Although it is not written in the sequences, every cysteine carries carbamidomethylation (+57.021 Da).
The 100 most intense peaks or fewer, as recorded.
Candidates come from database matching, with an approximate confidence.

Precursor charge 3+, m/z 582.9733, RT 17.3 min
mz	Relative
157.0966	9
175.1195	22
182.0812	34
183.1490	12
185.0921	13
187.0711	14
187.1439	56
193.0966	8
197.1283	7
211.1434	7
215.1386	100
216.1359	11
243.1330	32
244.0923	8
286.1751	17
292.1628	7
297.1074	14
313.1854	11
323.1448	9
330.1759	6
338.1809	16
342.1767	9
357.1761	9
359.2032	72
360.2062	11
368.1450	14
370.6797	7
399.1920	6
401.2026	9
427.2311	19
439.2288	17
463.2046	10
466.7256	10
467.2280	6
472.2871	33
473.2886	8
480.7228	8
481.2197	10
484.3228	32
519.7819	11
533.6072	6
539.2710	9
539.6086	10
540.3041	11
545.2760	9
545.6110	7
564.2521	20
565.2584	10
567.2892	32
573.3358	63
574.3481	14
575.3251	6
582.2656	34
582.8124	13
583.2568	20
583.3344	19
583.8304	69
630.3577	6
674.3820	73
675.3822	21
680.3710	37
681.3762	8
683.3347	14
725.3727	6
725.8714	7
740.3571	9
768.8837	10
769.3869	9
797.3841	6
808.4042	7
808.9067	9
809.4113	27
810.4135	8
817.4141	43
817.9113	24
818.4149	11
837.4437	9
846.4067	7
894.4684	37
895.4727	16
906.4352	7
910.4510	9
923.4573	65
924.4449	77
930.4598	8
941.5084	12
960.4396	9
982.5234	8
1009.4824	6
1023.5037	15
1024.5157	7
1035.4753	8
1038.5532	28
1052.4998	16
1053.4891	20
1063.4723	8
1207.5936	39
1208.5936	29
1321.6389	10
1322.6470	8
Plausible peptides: {"IPSKNPSEGYTTLPSR": "99%"}
Molecular formula: C76H123N21O26
Matched intensity: 38%
Bonds covered: 13 of 15
Order not shown by the fragments: P6-S7, P14-S15
Labelled peaks: y1 = 175.1195; y3 = 359.2032; y4 = 472.2871; y5 = 573.3358; y6 = 674.3820; y7 = 837.4437; y8 = 894.4684; y9 = 1023.5037; y11 = 1207.5936; y12 = 1321.6389; y13²⁺ = 725.3727; y14²⁺ = 768.8837; y15²⁺ = 817.4141; y15³⁺ = 545.2760; b2 = 211.1434; b8²⁺ = 427.2311; b9 = 910.4510; y3-NH3 = 342.1767; y8-NH3²⁺ = 439.2288; y15-H2O²⁺ = 808.4042; y15-NH3²⁺ = 808.9067; a2 = 183.1490; int PSK = 313.1854; int SKN = 330.1759; y3 13C = 360.2062; y4 13C = 473.2886; y15³⁺ 13C = 545.6110; y6 13C = 675.3822; y13²⁺ 13C = 725.8714; y14²⁺ 13C = 769.3869; y15²⁺ 13C = 817.9113; y15²⁺ 13C2 = 818.4149; y8 13C = 895.4727; y9 13C = 1024.5157; y11 13C = 1208.5936; y12 13C = 1322.6470

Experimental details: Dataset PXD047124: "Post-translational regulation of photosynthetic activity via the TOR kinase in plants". Source species: Nicotiana benthamiana. Experimental condition: material: leaf; treatment: biotin labelling; extract: streptavidin enrichment of biotinylated proteins. The peptides result from digestion with trypsin. MS/MS on Q Exactive, fragmentation by HCD.